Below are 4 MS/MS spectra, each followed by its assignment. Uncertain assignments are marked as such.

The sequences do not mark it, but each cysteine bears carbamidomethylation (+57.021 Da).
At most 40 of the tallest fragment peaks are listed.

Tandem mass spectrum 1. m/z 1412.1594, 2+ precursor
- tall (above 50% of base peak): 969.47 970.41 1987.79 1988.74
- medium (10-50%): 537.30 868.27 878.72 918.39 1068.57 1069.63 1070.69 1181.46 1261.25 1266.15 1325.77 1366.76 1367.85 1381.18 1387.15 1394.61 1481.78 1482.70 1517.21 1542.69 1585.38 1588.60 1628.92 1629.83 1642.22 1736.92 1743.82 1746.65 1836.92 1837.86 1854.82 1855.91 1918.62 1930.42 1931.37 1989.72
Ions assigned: y4 at 537.30, y8 at 969.47, y9 at 1068.57, y12 at 1366.76, y13 at 1481.78, y14 at 1628.92, y15 at 1743.82, b18 at 1854.82, b18-H2O at 1836.92, y8 isotope at 970.41, y13 isotope at 1482.70, y14 isotope at 1629.83, b18-H2O isotope at 1837.86
Peptide: STN[+0.9840]GDTFLGGEDFDNALVTFLANEFK (uncertain); else STNGDTFLGGEDFDN[+0.9840]ALVTFLANEFK (outside chance)

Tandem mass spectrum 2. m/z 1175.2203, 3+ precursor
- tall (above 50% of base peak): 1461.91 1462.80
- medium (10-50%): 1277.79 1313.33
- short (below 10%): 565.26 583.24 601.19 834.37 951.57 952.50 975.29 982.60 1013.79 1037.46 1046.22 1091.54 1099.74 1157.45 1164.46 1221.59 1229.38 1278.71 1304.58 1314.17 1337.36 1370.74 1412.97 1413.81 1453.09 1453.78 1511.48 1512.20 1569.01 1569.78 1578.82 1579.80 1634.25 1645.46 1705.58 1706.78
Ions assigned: y7 at 834.37, y10 at 1221.59, y14 at 1705.58, y22²⁺ at 1277.79, y23²⁺ at 1313.33, y26²⁺ at 1461.91, y27²⁺ at 1511.48, y28²⁺ at 1569.01, b6 at 601.19, b6-H2O at 583.24, b10-H2O at 951.57, y14 isotope at 1706.78
Peptide: GTVEDVPSLAPLPGVQKEPEEEEEEDELNESK at M+1 (probable)
Theoretical neutral mass: 3521.6421 Da; Share of listed intensity explained: 53%

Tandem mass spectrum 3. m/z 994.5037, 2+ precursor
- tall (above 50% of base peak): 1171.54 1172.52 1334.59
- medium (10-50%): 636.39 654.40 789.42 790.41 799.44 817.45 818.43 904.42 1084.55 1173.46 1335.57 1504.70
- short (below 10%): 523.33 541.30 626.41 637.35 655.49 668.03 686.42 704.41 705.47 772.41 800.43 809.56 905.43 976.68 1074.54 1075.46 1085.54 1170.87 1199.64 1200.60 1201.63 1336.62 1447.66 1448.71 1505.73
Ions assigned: y7 at 789.42, y8 at 904.42, y10 at 1074.54, y11 at 1171.54, y12 at 1334.59, y12²⁺ at 668.03, y13 at 1447.66, y14 at 1504.70, y15²⁺ at 809.56, b6 at 541.30, b7 at 654.40, b8 at 817.45, b11 at 1084.55, b12 at 1199.64, y7-NH3 at 772.41, b6-H2O at 523.33, b7-H2O at 636.39, b8-H2O at 799.44, a7 at 626.41, b7 isotope at 655.49, y7 isotope at 790.41, b8-H2O isotope at 800.43, b8 isotope at 818.43, y8 isotope at 905.43, b11 isotope at 1085.54, y11 isotope at 1172.52, b12 isotope at 1200.60, y12 isotope at 1335.57, y13 isotope at 1448.71, y14 isotope at 1505.73
Peptide: GIAELGIYPAVDPLDSN[+0.9840]SR (favoured)

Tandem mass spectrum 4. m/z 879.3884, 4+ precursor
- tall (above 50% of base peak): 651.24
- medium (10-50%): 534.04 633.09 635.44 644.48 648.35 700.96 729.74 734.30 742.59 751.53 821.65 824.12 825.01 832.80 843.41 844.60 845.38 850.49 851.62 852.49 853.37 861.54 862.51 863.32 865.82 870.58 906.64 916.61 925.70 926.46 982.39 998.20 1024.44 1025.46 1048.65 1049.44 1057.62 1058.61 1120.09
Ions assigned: y7 at 824.12, y9 at 982.39, y17²⁺ at 925.70, y19²⁺ at 1057.62, b12²⁺ at 644.48, b13²⁺ at 700.96, b14²⁺ at 751.53, b16²⁺ at 906.64, y7 isotope at 825.01
Peptide: QTFSGHESDINAITYFPNGYAFATGSDDATCR at M+1 (uncertain); else QTFSGHESDINAITYFPN[+0.9840]GYAFATGSDDATCR (outside chance)

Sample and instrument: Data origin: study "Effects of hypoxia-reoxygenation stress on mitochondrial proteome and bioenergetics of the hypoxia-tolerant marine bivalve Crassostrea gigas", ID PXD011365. The material is from Magallana gigas. Cleaved with trypsin. Fragments were measured at unit resolution, so match them within 0.5 m/z.